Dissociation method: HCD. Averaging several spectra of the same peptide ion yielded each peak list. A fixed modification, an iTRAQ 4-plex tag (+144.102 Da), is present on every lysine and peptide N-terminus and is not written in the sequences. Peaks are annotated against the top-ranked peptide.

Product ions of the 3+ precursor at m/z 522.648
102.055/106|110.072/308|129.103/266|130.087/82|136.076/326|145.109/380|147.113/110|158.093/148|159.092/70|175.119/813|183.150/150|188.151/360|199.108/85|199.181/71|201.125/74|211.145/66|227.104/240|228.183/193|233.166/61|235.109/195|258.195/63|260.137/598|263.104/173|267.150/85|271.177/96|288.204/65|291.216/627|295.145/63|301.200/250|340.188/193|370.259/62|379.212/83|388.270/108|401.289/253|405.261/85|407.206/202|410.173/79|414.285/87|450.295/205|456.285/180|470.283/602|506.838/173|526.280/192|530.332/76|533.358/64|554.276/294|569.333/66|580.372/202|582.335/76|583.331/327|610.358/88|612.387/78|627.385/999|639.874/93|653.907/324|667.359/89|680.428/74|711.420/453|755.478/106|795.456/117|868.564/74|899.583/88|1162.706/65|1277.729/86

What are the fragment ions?
102.055 is immonium E | 145.109 is whole tag | 158.093 is y1-NH3 | 175.119 is y1 | 199.108 is PE-CO internal | 227.104 is PE internal | 260.137 is b1 | 267.150 is FF-CO internal | 271.177 is y2-NH3 | 288.204 is y2 | 295.145 is FF internal | 340.188 is PEL internal | 370.259 is KP internal | 379.212 is a2 | 401.289 is y3 | 407.206 is b2 | 450.295 is y6++ | 470.283 is b5++ | 506.838 is y7++ | 526.280 is a3 | 530.332 is y4 | 533.358 is FLK internal | 554.276 is b3 | 580.372 is y8++ | 583.331 is b7++ | 610.358 is y5-NH3 | 612.387 is LKPE internal | 627.385 is y5 | 639.874 is b8++ | 653.907 is y9++ | 667.359 is b4 | 680.428 is FFLK internal | 899.583 is y6

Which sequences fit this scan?
DFFLKPELLR
Conf.: 99%

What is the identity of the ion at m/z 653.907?
For m/z 653.907, the assignment is y9++: the last 9 residues (FFLKPELLR), charge 2+.

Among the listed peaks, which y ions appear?
y1, y2, y3, y4, y5, y6, y7, y8 and y9.